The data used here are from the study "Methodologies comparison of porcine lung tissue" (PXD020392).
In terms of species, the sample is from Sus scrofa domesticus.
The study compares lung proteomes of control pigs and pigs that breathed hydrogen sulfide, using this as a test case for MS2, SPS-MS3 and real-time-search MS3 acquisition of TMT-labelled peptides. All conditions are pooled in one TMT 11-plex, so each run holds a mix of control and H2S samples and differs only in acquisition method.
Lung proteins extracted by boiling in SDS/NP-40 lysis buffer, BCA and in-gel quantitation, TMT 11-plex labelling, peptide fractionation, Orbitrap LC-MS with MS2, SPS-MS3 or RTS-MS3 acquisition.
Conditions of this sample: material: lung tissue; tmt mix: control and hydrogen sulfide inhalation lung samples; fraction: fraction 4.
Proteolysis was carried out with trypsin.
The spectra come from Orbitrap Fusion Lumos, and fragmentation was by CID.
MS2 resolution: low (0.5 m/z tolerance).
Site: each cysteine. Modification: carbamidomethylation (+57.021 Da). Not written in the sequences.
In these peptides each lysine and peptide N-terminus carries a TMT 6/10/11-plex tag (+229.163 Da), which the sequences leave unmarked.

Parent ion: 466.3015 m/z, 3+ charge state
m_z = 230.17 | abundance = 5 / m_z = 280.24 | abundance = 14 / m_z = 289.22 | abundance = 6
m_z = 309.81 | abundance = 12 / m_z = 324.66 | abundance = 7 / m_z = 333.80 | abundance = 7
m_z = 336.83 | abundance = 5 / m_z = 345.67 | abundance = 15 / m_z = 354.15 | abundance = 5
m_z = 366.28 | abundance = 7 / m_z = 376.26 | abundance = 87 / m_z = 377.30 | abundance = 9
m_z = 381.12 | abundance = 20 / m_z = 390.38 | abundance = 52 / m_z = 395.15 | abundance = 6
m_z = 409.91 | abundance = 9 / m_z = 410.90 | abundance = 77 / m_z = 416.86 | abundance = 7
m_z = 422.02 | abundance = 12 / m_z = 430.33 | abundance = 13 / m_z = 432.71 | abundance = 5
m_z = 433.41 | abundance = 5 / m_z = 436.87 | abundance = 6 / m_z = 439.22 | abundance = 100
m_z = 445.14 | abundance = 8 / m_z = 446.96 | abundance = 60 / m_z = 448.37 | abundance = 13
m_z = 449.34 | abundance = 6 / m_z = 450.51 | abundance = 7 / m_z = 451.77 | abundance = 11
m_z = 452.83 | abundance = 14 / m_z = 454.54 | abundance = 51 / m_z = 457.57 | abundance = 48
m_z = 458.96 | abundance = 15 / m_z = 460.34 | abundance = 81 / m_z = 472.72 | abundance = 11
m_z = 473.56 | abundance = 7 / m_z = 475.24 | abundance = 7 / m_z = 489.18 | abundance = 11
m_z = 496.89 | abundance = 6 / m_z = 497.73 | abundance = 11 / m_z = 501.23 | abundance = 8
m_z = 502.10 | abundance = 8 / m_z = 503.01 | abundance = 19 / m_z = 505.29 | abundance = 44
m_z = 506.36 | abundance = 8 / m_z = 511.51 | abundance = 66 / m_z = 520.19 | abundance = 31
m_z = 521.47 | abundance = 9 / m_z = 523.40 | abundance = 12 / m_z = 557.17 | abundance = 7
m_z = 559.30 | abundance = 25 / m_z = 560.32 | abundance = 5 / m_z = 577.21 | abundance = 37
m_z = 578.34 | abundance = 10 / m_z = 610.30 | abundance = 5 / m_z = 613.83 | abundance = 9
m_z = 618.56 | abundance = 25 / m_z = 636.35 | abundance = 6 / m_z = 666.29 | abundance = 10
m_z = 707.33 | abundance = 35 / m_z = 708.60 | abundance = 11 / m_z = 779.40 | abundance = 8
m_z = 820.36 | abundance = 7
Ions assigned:
y1	376.26
y2	505.29
y3	618.56
y3^2+	309.81
y4^2+	366.28
b4	666.29
b4^2+	333.80
b5	779.40
b5^2+	390.38
b6^2+	446.96
b7^2+	511.51
prec-18^3+	460.34
y1 M+1	377.30
y2 M+1	506.36
Suggested sequence: HLSVILEK
ID confidence: fairly high, 90%
PTMs: only the fixed ones
Molecular formula: C59[13C]8H115N13[15N]2O16
Calculated monoisotopic mass: 1395.8855 Da
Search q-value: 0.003
Source protein: Golgin B1 (GOLGB1, A0A0B8RVV9)
Position in protein: 2454-2461